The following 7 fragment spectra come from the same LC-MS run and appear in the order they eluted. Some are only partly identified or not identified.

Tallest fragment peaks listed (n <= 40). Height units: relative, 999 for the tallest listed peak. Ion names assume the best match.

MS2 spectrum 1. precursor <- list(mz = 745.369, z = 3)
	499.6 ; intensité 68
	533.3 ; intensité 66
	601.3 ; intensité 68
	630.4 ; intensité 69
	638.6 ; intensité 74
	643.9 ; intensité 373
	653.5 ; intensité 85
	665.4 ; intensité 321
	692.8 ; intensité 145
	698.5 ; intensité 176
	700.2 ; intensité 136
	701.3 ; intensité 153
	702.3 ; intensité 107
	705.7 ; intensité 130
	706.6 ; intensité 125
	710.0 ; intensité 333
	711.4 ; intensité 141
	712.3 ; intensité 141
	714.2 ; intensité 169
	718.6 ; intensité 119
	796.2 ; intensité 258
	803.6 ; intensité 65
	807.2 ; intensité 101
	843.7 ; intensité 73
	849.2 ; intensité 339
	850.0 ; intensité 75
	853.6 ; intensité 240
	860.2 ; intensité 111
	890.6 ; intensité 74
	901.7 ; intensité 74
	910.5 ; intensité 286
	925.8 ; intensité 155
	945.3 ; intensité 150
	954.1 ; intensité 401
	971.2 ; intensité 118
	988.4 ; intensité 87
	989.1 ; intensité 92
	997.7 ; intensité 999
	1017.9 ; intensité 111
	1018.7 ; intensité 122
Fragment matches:
997.7,y(18)²⁺
954.1,y(17)²⁺
665.4,y(18)³⁺
910.5,y(16)²⁺
796.2,y(14)²⁺
853.6,y(15)²⁺
698.5,y(19)³⁺
901.7,y(16)-H2O²⁺
890.6,y(8)
803.6,y(7)
Top hit: [+27.9949]-IVSSNDVGHDEYSTQSLVKK
Probability correct: 35%
Other possibilities: anything else [65%]
Measured neutral mass: 2233.085 Da

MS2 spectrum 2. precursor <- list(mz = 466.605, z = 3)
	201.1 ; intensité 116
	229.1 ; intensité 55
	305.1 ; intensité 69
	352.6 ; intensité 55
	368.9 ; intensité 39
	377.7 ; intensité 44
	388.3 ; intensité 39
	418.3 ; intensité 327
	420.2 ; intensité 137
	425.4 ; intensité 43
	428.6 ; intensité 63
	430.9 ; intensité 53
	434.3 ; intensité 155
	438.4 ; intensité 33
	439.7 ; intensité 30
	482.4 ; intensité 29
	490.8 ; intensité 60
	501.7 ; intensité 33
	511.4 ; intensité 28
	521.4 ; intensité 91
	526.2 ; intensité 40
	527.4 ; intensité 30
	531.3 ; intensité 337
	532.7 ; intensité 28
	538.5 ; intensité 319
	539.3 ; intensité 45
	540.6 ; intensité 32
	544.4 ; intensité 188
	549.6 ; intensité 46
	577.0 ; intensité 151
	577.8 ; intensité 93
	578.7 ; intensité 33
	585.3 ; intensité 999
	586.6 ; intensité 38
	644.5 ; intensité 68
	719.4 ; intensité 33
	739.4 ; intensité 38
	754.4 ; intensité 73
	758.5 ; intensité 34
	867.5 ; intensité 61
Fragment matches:
585.3,y(10)²⁺
531.3,y(5)
418.3,y(4)
538.5,b(9)-H2O²⁺
434.3,b(7)²⁺
201.1,a(2)
521.4,y(9)²⁺
754.4,b(6)
305.1,y(3)
644.5,y(6)
867.5,b(7)
490.8,b(8)²⁺
229.1,b(2)
377.7,b(6)²⁺
758.5,y(7)
Top hit: DLKPE[+57.0215]NLLLASK
Probability correct: 45%
Other possibilities: DLK[+57.0215]PENLLLASK [25%]; anything else [30%]
The peaks do not settle the modification site.
Measured neutral mass: 1396.793 Da

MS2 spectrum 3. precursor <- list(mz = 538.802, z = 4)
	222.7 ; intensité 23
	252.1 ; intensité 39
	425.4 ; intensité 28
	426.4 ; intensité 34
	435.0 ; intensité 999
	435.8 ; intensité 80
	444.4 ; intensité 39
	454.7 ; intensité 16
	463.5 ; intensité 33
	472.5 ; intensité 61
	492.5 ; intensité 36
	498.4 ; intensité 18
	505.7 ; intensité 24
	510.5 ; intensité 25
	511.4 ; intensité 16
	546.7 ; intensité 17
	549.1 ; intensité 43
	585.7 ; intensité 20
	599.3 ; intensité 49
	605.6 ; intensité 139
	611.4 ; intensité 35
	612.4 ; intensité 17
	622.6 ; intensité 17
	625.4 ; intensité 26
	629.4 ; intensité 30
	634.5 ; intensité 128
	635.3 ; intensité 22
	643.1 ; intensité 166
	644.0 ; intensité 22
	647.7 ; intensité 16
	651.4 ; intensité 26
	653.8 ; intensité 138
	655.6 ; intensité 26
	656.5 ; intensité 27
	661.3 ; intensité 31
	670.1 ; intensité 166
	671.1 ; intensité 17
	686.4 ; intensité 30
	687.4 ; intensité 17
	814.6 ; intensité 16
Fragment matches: none
Top hit: not identified
Measured neutral mass: 2151.179 Da

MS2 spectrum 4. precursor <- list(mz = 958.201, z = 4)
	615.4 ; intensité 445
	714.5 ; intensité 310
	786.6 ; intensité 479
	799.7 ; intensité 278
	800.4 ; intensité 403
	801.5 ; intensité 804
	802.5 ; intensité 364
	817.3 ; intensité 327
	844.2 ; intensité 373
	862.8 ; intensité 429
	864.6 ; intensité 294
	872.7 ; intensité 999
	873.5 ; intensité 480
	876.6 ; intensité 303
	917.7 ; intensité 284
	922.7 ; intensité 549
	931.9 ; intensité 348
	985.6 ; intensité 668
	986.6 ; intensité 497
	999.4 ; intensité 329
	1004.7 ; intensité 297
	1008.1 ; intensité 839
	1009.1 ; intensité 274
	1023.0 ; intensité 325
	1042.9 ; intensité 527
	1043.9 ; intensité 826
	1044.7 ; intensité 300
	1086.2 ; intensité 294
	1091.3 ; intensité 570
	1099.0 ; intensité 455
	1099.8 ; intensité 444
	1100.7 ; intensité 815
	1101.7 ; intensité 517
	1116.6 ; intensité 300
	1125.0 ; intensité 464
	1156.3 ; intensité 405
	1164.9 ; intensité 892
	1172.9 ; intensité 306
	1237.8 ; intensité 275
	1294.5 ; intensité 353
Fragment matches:
1164.9,y(21)²⁺
1008.1,y(18)²⁺
1043.9,y(19)²⁺
1100.7,y(10)
801.5,y(7)
985.6,y(9)
1101.7,y(10) isotope
986.6,y(9) isotope
615.4,y(5)
862.8,y(23)³⁺
802.5,y(7) isotope
817.3,b(7)
714.5,y(6)
1237.8,y(11)
Top hit: [+27.9949]-DADETKEWIEEKNQALNTDNYGHDLASVQALQR
Probability correct: 65%
Other possibilities: DADETK[+27.9949]EWIEEKNQALNTDNYGHDLASVQALQR [10%]; anything else [25%]
The peaks do not settle the modification site.
Measured neutral mass: 3828.775 Da

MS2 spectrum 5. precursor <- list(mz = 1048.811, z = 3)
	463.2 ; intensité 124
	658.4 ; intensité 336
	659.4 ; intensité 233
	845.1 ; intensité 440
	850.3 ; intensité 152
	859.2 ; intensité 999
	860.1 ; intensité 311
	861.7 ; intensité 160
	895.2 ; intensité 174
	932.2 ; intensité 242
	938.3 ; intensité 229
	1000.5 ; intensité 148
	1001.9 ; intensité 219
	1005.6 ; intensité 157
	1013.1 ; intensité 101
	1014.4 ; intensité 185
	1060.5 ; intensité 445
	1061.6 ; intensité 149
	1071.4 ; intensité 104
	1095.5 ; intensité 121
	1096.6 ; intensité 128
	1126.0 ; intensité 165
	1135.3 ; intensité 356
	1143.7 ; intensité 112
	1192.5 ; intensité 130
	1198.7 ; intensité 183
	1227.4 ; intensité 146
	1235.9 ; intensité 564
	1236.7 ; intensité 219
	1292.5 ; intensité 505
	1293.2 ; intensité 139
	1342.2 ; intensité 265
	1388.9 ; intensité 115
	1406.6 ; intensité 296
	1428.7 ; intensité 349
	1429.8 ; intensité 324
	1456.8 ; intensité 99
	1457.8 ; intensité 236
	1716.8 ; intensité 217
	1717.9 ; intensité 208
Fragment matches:
859.2,y(15)²⁺
1235.9,y(22)²⁺
1292.5,y(23)²⁺
1060.5,y(9)
1428.7,b(12)
658.4,y(5)
1429.8,b(12) isotope
1406.6,y(25)²⁺
1001.9,y(18)²⁺
1716.8,y(15)
1717.9,y(15) isotope
895.2,y(24)³⁺
1126.0,y(20)-NH3²⁺ or y(20)-H2O²⁺
1061.6,y(9) isotope
1192.5,y(21)²⁺
463.2,b(3)
1143.7,b(9)
1071.4,b(19)²⁺
Top hit: FWEVISDEHGIDPTGTYHGDS[+27.9949]DLQLER
Probability correct: 30%
Other possibilities: anything else [70%]
Measured neutral mass: 3143.411 Da

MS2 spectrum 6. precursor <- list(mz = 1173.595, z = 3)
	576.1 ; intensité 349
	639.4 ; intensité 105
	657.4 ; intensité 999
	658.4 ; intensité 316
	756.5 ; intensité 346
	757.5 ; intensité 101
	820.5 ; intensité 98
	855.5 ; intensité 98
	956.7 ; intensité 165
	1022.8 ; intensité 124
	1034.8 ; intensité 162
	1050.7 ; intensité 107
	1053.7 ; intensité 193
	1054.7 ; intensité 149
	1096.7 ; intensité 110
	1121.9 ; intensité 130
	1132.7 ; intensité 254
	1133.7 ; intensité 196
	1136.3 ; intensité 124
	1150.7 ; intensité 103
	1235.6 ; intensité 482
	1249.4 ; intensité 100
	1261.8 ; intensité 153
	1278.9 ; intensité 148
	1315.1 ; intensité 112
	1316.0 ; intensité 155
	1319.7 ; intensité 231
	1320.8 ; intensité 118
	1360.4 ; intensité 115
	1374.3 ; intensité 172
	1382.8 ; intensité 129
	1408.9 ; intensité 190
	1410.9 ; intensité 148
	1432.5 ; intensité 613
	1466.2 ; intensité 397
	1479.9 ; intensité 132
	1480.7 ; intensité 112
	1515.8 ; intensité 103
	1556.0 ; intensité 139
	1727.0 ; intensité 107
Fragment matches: none
Top hit: unassigned
Measured neutral mass: 3517.763 Da

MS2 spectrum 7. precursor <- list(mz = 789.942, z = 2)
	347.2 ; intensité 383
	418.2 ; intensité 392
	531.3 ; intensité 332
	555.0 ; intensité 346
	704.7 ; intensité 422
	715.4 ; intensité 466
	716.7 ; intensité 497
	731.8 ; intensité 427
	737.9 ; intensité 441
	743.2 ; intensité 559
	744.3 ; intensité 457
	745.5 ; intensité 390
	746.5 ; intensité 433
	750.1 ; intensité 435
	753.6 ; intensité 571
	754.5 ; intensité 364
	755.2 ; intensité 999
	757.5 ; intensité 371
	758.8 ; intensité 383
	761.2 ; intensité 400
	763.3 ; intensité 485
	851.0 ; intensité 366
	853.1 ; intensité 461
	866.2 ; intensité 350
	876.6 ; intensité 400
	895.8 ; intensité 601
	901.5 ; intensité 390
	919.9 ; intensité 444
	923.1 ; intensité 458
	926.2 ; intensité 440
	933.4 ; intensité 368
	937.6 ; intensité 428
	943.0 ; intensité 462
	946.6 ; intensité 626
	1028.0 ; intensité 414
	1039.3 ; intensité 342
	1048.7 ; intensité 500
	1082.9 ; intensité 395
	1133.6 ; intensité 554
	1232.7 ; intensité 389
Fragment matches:
1133.6,b(9)
1048.7,y(9)
418.2,b(3)
901.5,y(8)
1232.7,b(10)
347.2,y(3)
531.3,b(4)
Top hit: [+27.9949]-EIFLFNDLLVVTK
Probability correct: 35%
Other possibilities: anything else [65%]
Measured neutral mass: 1577.869 Da

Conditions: The study covers Mus musculus and Rattus norvegicus. Experimental condition: material: brain membrane fraction; treatment: affinity purification with anti-RTN4R; method: Orbitrap Elite, CID top10. Digestion of the proteins employed trypsin. Fragment m/z values are accurate only to about 0.5.